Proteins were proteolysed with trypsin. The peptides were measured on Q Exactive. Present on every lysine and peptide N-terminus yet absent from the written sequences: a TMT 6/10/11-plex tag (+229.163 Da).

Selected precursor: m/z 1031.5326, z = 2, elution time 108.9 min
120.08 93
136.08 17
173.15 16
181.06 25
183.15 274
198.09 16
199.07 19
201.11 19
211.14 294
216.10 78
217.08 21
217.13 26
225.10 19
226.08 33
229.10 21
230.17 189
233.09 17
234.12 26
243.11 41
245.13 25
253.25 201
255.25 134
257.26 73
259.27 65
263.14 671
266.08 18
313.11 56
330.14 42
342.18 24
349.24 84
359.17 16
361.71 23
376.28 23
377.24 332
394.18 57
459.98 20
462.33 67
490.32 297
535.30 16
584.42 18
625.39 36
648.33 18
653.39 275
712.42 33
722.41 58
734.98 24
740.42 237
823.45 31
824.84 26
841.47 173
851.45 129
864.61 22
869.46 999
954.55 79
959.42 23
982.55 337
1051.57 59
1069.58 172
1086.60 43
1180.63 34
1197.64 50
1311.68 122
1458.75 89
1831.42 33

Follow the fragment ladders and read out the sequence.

For precursor m/z 1031.5326 and charge 2+: neutral mass 2061.051 Da.

Series: b; read from: N-terminus; start: a proton (1.007):
b1 377.24: +376.23 = F with the terminal +229.16
b2 490.32: +113.08 = L/I
b3 653.39: +163.07 = Y
b4 740.42: +87.03 = S
b5 869.46: +129.04 = E
b6 982.55: +113.09 = L/I
b7 1069.58: +87.03 = S
b8 1197.64: +128.06 = Q
b9 1311.68: +114.04 = N
b10 1458.75: +147.07 = F
Taking water and the last b ion from MH+ leaves 585.30 = a gap, left open

Together the steps give FLYSELSQNF[585.30 Da], with each open stretch written as its mass. L is written for L/I.

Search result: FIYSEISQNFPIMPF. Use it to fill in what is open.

The gap of 585.30 is PIMPF, calculated 585.298.
The whole peptide comes to 2061.048 Da, against 2061.051 measured.

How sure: 0.99
Fragment annotation: 263.14 is y2, 394.18 is y3, 377.24 is b1, 490.32 is b2, 653.39 is b3, 740.42 is b4, 869.46 is b5, 982.55 is b6, 1069.58 is b7, 1197.64 is b8, 1311.68 is b9, 1458.75 is b10, 245.13 is y2-H2O, 722.41 is b4-H2O, 851.45 is b5-H2O, 1051.57 is b7-H2O, 349.24 is a1, 462.33 is a2, 625.39 is a3, 712.42 is a4, 841.47 is a5, 954.55 is a6, 183.15 is internal PI-CO, 198.09 is internal SQ-H2O, 199.07 is internal SE-H2O, 201.11 is internal MP-CO, 211.14 is internal PI, 216.10 is internal SQ, 217.08 is internal SE, 229.10 is internal MP, 243.11 is internal QN, 330.14 is internal SQN, 342.18 is internal PIM, 359.17 is internal NFP, 120.08 is imm F, 136.08 is imm Y, 230.17 is whole tag